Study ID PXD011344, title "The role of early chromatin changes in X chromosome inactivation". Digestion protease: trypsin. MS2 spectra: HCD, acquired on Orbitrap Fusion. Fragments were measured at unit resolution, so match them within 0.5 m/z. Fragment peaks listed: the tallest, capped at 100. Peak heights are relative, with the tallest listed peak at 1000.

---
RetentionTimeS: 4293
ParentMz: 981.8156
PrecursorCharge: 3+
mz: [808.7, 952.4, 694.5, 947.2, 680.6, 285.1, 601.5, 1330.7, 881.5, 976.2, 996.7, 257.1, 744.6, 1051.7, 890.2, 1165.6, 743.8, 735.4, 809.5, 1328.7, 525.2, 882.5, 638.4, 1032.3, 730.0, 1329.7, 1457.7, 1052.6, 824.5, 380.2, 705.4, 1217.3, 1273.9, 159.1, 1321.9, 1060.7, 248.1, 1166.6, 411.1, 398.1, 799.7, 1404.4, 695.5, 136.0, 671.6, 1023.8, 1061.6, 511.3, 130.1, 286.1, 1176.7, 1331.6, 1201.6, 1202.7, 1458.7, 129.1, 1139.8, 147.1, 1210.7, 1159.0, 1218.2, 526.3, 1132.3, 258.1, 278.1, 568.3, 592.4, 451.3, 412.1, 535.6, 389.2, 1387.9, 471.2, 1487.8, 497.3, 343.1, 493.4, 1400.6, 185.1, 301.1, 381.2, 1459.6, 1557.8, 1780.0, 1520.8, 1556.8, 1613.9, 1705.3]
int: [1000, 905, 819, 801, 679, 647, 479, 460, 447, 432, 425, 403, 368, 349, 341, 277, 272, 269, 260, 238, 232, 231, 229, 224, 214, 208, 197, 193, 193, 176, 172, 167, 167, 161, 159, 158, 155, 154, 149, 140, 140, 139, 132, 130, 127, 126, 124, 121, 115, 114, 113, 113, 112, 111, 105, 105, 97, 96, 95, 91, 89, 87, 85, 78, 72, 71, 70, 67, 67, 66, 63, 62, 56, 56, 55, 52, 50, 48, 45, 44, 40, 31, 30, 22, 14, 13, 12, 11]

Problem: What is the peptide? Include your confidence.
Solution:
- HFLLGHSHGTNWVEYNVAGWLNYTK - confident, 99%

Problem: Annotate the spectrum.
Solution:
* 129.1 = y1-H2O
* 130.1 = y1-NH3
* 136.0 = Imm-Y
* 147.1 = y1
* 159.1 = Imm-W
* 248.1 = y2
* 257.1 = a2
* 285.1 = b2
* 380.2 = b3-H2O
* 381.2 = b3-H2O 13C
* 398.1 = b3
* 411.1 = y3
* 493.4 = b4-H2O
* 511.3 = b4
* 525.2 = y4
* 526.3 = y4 13C
* 568.3 = b5
* 601.5 = b11++
* 638.4 = y5
* 694.5 = b12++
* 705.4 = b6
* 743.8 = b13++
* 808.7 = b14++
* 824.5 = y6
* 881.5 = y7
* 882.5 = y7 13C
* 890.2 = b15++
* 947.2 = b16++
* 952.4 = y8
* 976.2 = precursor-H2O+++
* 996.7 = b17++
* 1032.3 = b18++
* 1051.7 = y9
* 1052.6 = y9 13C
* 1060.7 = b19++
* 1165.6 = y10
* 1166.6 = y10 13C
* 1201.6 = b11
* 1217.3 = y21++
* 1273.9 = y22++
* 1328.7 = y11
* 1329.7 = y11 13C
* 1387.9 = b12
* 1457.7 = y12
* 1458.7 = y12 13C
* 1556.8 = y13

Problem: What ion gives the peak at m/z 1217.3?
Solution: Identity of m/z 1217.3: y21++ - the last 21 residues (GHSHGTNWVEYNVAGWLNYTK), charge 2+.